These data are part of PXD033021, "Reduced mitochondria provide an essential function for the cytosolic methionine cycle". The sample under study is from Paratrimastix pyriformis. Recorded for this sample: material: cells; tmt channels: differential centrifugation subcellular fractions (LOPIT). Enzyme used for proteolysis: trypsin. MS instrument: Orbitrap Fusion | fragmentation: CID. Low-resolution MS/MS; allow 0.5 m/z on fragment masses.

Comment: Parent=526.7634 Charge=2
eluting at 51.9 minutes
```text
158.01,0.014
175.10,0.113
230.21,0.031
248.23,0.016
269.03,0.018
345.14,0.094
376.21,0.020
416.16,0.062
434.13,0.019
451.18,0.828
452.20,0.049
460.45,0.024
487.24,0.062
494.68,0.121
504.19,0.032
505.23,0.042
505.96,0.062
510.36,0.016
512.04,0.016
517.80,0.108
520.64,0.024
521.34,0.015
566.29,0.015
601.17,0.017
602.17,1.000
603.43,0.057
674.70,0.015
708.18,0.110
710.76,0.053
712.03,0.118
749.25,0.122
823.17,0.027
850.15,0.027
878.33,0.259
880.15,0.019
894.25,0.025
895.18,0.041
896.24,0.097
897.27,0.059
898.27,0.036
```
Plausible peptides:
1. (+229.16)-DAADFER: high, 99%
Molecular formula: C42[13C]4H70N11[15N]O16
Bonds covered: 6 of 6
Labelled peaks:
```text
158.01,0.014 = none
175.10,0.113 = y1
230.21,0.031 = none
248.23,0.016 = none
269.03,0.018 = none
345.14,0.094 = b1
376.21,0.020 = none
416.16,0.062 = b2
434.13,0.019 = none
451.18,0.828 = y3
452.20,0.049 = y3 isotope
460.45,0.024 = none
487.24,0.062 = b3
494.68,0.121 = none
504.19,0.032 = none
505.23,0.042 = none
505.96,0.062 = none
510.36,0.016 = none
512.04,0.016 = none
517.80,0.108 = precursor-H2O²⁺
520.64,0.024 = none
521.34,0.015 = none
566.29,0.015 = none
601.17,0.017 = none
602.17,1.000 = b4
603.43,0.057 = none
674.70,0.015 = none
708.18,0.110 = y6
710.76,0.053 = none
712.03,0.118 = none
749.25,0.122 = b5
823.17,0.027 = none
850.15,0.027 = none
878.33,0.259 = b6
880.15,0.019 = none
894.25,0.025 = none
895.18,0.041 = none
896.24,0.097 = none
897.27,0.059 = none
898.27,0.036 = none
```